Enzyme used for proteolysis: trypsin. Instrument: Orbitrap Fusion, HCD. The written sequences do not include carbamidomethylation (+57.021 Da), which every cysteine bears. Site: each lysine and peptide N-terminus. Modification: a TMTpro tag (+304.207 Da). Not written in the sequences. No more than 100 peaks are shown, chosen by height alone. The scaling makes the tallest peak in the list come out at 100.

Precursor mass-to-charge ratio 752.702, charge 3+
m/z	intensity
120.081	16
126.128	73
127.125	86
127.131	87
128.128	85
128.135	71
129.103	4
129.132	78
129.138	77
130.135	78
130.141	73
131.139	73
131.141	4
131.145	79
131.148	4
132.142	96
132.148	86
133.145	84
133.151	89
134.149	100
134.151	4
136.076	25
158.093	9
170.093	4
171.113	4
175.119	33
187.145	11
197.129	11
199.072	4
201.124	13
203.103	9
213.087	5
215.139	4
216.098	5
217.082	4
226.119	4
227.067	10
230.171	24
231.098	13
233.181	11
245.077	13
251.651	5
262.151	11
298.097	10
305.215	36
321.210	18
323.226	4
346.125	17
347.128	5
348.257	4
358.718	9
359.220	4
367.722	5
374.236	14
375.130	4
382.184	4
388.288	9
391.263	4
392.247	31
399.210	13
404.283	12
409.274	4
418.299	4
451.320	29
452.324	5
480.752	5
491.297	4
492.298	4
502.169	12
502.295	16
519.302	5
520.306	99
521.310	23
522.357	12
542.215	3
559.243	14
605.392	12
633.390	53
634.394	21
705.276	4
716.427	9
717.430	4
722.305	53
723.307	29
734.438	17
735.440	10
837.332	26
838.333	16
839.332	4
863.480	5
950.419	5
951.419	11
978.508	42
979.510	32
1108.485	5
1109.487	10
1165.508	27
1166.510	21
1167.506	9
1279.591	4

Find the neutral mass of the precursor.
2255.084 Da, i.e. (m/z − 1.00728) × 3.

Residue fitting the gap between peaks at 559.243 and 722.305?
For a gap of 163.062, the match is tyrosine (Y), with residue mass 163.063.

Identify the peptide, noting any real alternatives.
  SQLTEDLGGTLDYCHSR 0.99

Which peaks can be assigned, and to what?
126.128 [reporter]; 127.125 [reporter]; 127.131 [reporter]; 128.128 [reporter]; 128.135 [reporter]; 129.132 [reporter]; 129.138 [reporter]; 130.135 [reporter]; 130.141 [reporter]; 131.139 [reporter]; 131.141 [reporter]; 131.145 [reporter]; 131.148 [reporter]; 132.142 [reporter]; 132.148 [reporter]; 133.145 [reporter]; 133.151 [reporter]; 134.149 [reporter]; 134.151 [reporter]; 136.076 [immonium Y]; 158.093 [y(1)-NH3]; 171.113 [int(LG)]; 175.119 [y(1)]; 187.145 [int(LT-CO)]; 197.129 [int(LT-H2O)]; 203.103 [int(TE-CO)]; 213.087 [int(TE-H2O)]; 215.139 [int(LT)]; 216.098 [int(GGT)]; 217.082 [int(ED-CO)]; 227.067 [int(ED-H2O)]; 231.098 [int(TE)]; 245.077 [int(ED)]; 262.151 [y(2)]; 298.097 [int(CH)]; 305.215 [intact tag]; 346.125 [int(TED)]; 347.128 [int(TED) 13C]; 382.184 [y(3)-NH3]; 392.247 [b(1)]; 399.210 [y(3)]; 502.295 [b(2)-H2O]; 520.306 [b(2)]; 521.310 [b(2) 13C]; 542.215 [y(4)-NH3]; 559.243 [y(4)]; 605.392 [a(3)]; 633.390 [b(3)]; 634.394 [b(3) 13C]; 705.276 [y(5)-NH3]; 716.427 [b(4)-H2O]; 717.430 [b(4)-H2O 13C]; 722.305 [y(5)]; 723.307 [y(5) 13C]; 734.438 [b(4)]; 735.440 [b(4) 13C]; 837.332 [y(6)]; 838.333 [y(6) 13C]; 839.332 [y(6) 13C2]; 863.480 [b(5)]; 950.419 [y(7)]; 978.508 [b(6)]; 979.510 [b(6) 13C]; 1108.485 [y(9)]; 1165.508 [y(10)]; 1166.510 [y(10) 13C]; 1167.506 [y(10) 13C2]

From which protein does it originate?
Guanine nucleotide exchange factor DBS (Mcf2l, Q63406), residues 210 to 226.